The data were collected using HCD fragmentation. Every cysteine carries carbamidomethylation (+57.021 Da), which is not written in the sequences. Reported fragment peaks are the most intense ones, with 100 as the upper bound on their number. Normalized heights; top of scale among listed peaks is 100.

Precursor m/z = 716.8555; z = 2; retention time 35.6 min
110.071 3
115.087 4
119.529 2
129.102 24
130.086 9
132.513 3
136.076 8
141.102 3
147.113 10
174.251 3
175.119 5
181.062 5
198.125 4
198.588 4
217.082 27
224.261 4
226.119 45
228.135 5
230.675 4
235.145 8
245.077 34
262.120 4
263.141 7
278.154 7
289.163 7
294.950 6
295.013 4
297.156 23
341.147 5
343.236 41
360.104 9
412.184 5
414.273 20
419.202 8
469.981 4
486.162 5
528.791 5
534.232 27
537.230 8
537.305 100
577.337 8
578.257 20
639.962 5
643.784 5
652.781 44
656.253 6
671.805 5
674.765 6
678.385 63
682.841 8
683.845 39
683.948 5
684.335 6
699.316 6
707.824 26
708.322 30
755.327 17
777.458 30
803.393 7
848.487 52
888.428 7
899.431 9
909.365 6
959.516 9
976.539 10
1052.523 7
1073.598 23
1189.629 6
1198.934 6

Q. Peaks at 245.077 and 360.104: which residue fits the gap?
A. That is a gap of 115.027, so it matches aspartate (D) (residue mass 115.027).

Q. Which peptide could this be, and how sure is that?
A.
- DEDPQAVTYAPVK, probability 99%

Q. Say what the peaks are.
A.
129.102: y1-H2O
130.086: y1-NH3
136.076: immonium Y
147.113: y1
198.125: int(PQ-CO)
217.082: a2
226.119: int(PQ)
245.077: b2
297.156: int(PQA)
341.147: int(DPQ)
343.236: y3
360.104: b3
412.184: int(DPQA)
414.273: y4
528.791: y10-NH3++
537.305: y10++
577.337: y5
656.253: b6
678.385: y6
755.327: b7
777.458: y7
848.487: y8
959.516: y9-NH3
976.539: y9
1073.598: y10

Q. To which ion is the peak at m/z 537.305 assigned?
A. For m/z 537.305, the assignment is y10++: the last 10 residues (PQAVTYAPVK), charge 2+.

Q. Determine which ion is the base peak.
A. At m/z 537.305: y10++, corresponding to the last 10 residues (PQAVTYAPVK), charge 2+.